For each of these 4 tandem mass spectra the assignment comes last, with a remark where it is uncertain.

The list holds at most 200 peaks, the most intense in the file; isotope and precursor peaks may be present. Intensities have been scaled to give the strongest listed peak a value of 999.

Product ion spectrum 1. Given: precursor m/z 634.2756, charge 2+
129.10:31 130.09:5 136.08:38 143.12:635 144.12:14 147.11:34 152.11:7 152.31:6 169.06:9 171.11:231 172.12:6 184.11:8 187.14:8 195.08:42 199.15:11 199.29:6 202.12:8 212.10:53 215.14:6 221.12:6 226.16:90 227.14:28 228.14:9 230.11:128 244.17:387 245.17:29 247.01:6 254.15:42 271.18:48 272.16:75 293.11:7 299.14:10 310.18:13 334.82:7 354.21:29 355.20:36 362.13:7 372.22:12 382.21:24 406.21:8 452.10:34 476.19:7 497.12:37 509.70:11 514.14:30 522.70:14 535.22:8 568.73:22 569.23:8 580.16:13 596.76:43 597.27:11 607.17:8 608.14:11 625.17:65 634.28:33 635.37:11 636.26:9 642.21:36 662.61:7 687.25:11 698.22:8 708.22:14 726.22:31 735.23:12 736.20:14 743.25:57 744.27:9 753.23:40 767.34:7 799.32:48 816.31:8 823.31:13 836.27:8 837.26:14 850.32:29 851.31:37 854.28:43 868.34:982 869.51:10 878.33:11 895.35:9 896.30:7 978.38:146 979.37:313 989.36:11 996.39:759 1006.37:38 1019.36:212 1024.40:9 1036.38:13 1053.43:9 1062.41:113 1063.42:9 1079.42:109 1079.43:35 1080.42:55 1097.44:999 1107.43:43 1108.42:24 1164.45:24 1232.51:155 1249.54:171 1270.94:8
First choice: not identified

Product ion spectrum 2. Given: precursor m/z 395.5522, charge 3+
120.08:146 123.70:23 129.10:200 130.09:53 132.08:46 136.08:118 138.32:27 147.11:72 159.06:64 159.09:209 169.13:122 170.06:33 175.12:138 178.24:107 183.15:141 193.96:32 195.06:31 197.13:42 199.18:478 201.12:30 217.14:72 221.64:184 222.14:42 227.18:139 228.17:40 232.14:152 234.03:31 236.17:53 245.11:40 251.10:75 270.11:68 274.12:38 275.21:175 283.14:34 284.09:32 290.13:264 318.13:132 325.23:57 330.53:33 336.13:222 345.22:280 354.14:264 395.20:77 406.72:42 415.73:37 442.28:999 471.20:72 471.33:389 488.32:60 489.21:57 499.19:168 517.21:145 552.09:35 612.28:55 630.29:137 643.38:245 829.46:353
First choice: unidentified

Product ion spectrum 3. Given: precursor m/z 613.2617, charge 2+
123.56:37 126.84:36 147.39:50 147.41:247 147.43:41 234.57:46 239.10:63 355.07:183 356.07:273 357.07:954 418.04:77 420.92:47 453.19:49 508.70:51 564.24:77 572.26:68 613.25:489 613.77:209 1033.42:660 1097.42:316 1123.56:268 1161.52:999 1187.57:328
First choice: none found

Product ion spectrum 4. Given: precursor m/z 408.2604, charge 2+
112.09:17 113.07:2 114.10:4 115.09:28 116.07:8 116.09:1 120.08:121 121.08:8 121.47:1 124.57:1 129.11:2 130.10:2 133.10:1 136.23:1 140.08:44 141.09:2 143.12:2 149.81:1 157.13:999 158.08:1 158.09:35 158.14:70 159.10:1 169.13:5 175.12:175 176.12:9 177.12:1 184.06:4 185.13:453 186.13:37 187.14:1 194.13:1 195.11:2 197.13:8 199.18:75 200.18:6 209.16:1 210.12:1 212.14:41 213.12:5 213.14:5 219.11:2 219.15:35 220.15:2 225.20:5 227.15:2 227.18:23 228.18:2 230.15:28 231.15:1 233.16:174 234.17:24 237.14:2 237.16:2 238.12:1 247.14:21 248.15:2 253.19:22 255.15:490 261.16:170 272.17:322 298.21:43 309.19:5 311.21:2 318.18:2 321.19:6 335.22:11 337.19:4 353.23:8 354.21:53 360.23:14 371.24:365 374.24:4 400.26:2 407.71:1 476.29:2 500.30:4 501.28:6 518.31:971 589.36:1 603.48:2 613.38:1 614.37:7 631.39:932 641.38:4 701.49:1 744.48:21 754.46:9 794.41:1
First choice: ALLFVPR
Match confidence: 0.95
Elemental formula: C40H66N10O8; Precursor error: -0.3 ppm; Stretches of unproven order: none
Peak labels: 112.09 (imm R-NH3) | 120.08 (imm F) | 121.08 (imm F 13C) | 129.11 (imm R) | 157.13 (a2) | 158.09 (y1-NH3) | 158.14 (a2 13C) | 159.10 (y1-NH3 13C) | 169.13 (int. VP-CO) | 175.12 (y1) | 176.12 (y1 13C) | 177.12 (y1 13C2) | 185.13 (b2) | 186.13 (b2 13C) | 187.14 (b2 13C2) | 197.13 (int. VP) | 199.18 (int. LL-CO) | 200.18 (int. LL-CO 13C) | 219.15 (int. FV-CO) | 220.15 (int. FV-CO 13C) | 227.18 (int. LL) | 228.18 (int. LL 13C) | 233.16 (int. LF-CO) | 234.17 (int. LF-CO 13C) | 247.14 (int. FV) | 248.15 (int. FV 13C) | 255.15 (y2-NH3) | 261.16 (int. LF) | 272.17 (y2) | 298.21 (b3) | 353.23 (y3-H2O) | 354.21 (y3-NH3) | 360.23 (int. LFV) | 371.24 (y3) | 374.24 (int. LLF) | 500.30 (y4-H2O) | 501.28 (y4-NH3) | 518.31 (y4) | 614.37 (y5-NH3) | 631.39 (y5) | 744.48 (y6)

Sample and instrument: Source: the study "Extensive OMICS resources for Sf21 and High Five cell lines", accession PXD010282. Species listed for the study: Spodoptera frugiperda and Trichoplusia ni. The proteins were cleaved with trypsin. Peaks come from MaxQuant's processed lists, in which most multiply charged fragments are given as 1+.